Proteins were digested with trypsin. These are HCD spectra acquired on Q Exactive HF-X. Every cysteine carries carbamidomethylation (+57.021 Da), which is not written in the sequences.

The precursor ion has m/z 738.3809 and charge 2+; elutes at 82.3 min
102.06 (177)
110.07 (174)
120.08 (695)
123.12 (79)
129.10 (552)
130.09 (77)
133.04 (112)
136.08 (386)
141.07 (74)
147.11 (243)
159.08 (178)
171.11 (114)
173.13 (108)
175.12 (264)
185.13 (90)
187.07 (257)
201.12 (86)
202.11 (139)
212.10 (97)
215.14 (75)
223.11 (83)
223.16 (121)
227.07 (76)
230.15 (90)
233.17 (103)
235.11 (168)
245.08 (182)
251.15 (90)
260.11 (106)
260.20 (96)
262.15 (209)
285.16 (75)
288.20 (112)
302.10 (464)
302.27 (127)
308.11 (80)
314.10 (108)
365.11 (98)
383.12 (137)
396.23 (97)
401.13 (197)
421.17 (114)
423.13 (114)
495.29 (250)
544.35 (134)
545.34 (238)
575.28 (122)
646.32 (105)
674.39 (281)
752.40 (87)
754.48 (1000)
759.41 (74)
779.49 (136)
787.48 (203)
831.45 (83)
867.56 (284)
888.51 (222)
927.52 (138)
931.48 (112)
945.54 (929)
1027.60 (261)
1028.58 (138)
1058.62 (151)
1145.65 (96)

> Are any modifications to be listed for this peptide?
No modification to report.

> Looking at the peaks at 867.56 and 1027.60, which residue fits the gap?
The gap is 160.04, which matches cysteine (C) with carbamidomethylation, residue mass 160.03.

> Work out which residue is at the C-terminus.
K, lysine.

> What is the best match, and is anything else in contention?
GEDFCLPIANVIK (99%)

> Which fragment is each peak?
754.48 [y7]; 120.08 [imm. F]; 129.10 [y1-H2O]; 302.10 [b3]; 867.56 [y8]; 1027.60 [y9]; 187.07 [b2]; 495.29 [internal-PIANV]; 147.11 [y1]; 159.08 [a2]; 102.06 [imm. E]; 544.35 [y5]; 423.13 [internal-DFC]; 133.04 [imm. C(cam)]; 396.23 [internal-PIAN]; 260.20 [y2]; 130.09 [y1-NH3]; 285.16 [internal-ANV]

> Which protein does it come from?
Haloacid dehalogenase-like hydrolase (Esi_0080_0016, D7G792), residues 384 to 396.

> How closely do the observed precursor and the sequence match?
Error in ppm: -1.2 (calculated m/z 738.3818).